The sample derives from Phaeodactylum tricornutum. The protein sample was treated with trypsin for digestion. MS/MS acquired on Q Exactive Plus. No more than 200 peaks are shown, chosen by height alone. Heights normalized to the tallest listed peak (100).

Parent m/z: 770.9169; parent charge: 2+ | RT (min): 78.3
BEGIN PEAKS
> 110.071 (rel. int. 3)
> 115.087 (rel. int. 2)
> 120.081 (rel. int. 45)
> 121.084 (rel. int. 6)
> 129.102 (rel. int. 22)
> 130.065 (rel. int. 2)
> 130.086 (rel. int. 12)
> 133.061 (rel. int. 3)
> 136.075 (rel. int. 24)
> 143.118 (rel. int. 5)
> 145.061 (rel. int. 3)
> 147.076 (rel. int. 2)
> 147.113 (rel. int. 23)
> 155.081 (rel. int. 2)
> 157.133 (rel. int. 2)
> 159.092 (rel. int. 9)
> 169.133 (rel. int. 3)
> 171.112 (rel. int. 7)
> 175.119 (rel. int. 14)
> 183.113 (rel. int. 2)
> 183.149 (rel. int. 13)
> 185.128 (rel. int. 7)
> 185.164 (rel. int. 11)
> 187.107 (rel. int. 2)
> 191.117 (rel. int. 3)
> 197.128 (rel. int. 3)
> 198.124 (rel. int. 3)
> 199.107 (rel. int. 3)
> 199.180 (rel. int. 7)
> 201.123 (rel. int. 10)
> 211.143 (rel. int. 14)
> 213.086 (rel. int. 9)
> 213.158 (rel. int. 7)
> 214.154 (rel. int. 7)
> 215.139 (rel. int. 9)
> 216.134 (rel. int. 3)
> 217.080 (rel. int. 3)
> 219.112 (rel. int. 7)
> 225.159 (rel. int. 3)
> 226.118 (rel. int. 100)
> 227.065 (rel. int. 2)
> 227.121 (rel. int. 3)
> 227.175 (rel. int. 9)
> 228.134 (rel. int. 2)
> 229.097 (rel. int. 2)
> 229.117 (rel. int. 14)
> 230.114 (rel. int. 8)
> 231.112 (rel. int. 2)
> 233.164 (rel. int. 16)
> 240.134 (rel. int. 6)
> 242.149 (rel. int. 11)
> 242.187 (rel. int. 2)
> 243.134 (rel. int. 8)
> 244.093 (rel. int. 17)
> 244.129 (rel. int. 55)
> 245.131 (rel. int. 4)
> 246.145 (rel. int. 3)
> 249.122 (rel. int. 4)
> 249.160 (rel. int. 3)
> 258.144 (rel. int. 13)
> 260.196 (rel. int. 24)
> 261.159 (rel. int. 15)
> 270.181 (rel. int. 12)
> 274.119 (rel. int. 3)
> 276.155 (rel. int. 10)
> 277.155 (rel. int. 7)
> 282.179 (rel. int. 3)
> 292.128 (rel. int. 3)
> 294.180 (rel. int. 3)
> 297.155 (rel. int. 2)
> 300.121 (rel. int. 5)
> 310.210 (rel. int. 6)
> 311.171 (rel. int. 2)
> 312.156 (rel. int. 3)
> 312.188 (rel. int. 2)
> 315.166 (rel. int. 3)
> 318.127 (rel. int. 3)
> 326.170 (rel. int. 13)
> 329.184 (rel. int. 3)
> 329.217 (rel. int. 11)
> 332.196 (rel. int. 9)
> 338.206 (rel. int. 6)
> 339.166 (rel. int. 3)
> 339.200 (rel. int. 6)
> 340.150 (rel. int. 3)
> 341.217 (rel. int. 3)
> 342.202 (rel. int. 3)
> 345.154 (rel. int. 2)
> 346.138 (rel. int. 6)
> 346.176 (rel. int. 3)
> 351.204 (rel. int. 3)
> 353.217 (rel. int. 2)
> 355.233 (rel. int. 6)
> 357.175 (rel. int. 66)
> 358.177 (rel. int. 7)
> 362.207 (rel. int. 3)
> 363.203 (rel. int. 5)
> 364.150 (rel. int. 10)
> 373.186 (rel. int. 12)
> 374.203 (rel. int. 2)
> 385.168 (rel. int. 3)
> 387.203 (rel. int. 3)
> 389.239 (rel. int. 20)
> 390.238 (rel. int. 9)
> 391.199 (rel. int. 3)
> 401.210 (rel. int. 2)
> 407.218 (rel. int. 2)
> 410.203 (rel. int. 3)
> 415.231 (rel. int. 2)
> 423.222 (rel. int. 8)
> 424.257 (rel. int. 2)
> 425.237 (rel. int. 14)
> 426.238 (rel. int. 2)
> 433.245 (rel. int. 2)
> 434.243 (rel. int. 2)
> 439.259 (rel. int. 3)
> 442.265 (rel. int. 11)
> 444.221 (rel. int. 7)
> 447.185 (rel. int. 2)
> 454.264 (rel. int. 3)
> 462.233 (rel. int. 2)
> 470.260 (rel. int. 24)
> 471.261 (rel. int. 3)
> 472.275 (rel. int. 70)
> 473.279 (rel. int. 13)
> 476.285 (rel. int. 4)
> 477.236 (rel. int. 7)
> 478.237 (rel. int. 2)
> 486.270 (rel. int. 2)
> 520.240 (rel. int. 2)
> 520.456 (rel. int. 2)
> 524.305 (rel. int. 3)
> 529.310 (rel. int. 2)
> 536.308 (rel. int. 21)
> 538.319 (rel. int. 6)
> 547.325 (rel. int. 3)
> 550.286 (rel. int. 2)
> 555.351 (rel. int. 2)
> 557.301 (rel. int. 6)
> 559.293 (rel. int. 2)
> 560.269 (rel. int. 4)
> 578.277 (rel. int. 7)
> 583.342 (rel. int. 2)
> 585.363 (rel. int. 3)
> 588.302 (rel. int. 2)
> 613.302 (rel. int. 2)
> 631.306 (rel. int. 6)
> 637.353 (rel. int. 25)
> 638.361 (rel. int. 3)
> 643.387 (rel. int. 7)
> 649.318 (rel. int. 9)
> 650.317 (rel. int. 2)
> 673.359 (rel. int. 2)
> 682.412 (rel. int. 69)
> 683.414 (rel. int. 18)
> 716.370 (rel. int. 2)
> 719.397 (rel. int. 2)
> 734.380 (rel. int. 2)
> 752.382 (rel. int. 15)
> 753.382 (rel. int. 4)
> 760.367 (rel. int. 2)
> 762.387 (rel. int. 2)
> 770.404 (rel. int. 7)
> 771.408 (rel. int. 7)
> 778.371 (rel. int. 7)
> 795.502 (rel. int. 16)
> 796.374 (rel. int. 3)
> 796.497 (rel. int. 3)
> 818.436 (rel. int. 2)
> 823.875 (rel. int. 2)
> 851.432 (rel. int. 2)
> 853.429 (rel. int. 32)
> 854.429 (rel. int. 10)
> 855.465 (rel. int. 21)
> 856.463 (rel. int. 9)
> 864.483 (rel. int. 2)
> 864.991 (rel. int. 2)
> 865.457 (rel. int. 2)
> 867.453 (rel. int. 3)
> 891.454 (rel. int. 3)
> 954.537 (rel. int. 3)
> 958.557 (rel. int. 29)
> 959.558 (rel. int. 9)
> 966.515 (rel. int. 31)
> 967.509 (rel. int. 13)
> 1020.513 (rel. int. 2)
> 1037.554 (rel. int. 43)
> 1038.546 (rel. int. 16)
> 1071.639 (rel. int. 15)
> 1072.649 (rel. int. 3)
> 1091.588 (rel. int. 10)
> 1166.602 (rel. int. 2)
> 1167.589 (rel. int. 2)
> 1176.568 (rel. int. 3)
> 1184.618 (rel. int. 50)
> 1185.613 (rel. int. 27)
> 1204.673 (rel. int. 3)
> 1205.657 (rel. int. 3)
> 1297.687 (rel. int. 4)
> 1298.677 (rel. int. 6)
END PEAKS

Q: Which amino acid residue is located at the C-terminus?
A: K (lysine).

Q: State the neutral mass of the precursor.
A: Taking the proton mass 1.00728 off the m/z and then multiplying by 2 gives 1539.819 Da.

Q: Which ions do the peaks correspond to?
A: 147.11 (y1 +K) | 276.16 (y2 +E) | 389.24 (y3 +L) | 536.31 (y4 +F) | 637.35 (y5 +T) | 752.38 (y6 +D) | 853.43 (y7 +T) | 966.52 (y8 +L) | 1037.55 (y9 +A) | 1184.62 (y10 +F) | 145.06 (b2 +GS) | 244.13 (b3 +V) | 129.10 (y1-H2O) | 130.09 (y1-NH3) | 258.14 (y2-H2O) | 1166.60 (y10-H2O) | 1167.59 (y10-NH3) | 226.12 (b3-H2O) | 339.20 (b4-H2O) | 486.27 (b5-H2O) | 216.13 (a3) | 300.12 (internal TDT-H2O) | 318.13 (internal TDT) | 332.20 (internal IFA) | 346.14 (internal DTF-H2O) | 362.21 (internal TFL) | 364.15 (internal DTF) | 433.25 (internal FALT) | 477.24 (internal DTFL) | 120.08 (immonium F) | 121.08 (immonium F isotope) | 227.12 (b3-H2O isotope) | 245.13 (b3 isotope) | 478.24 (internal DTFL isotope) | 638.36 (y5 isotope) | 753.38 (y6 isotope) | 854.43 (y7 isotope) | 1185.61 (y10 isotope)

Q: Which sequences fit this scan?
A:
#1 GSVIFALTDTFLEK - high
Likely also present: LDQLIYIPLPDLK/2 at m/z 770.95, with 229.12 (b2) | 260.20 (y2) | 357.18 (b3) | 470.26 (b4) | 472.28 (y4) | 583.34 (b5) | 585.36 (y5) | 682.41 (y6) | 795.50 (y7) | 958.56 (y8) | 1071.64 (y9)